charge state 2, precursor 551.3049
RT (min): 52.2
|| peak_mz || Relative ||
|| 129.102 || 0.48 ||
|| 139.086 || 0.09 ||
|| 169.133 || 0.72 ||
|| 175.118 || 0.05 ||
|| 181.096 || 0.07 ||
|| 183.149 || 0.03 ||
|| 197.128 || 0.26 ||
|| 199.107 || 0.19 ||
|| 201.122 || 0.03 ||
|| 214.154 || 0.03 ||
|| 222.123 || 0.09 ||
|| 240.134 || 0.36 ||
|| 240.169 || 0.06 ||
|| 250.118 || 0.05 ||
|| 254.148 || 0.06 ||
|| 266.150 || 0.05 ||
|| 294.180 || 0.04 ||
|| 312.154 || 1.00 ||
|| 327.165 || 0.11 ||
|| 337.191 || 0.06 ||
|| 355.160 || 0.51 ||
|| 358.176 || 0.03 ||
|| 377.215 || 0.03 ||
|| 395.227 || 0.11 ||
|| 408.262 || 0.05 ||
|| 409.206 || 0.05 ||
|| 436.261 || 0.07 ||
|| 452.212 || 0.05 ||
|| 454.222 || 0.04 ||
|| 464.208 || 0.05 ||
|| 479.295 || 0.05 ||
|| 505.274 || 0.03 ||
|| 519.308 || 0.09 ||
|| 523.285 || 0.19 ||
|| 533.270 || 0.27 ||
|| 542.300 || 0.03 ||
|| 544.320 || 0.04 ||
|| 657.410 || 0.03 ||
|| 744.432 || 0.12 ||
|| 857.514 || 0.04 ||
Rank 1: M[Oxidation]PISLQQIR [90%]
Mods: oxidation on M1
Elemental formula: C47H84N14O14S
Monoisotopic mass: 1100.6012 Da
Protein: Protein polybromo-1 (PBRM1, Q86U86)
Protein positions: 426-434
Taxon: Homo sapiens
Stretches of unproven order: M1-P2, Q6-I8
Peaks accounted for:
  175.118 y1+
  544.320 y4+
  657.410 y5+
  744.432 y6+
  857.514 y7+
  358.176 b3+
  181.096 b2-CH4SO+
  294.180 b3-CH4SO+
  519.308 precursor-CH4SO++
  542.300 precursor-H2O++

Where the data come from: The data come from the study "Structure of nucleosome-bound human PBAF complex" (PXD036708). Species: Homo sapiens. Conditions of this sample: strain: Expi293F; material: purified recombinant PBAF complex bound to acetylated nucleosome; treatment: DSS cross-linking with ADP-BeF3. Proteins were cut into peptides with trypsin. MS instrument: Q Exactive | fragmentation: HCD.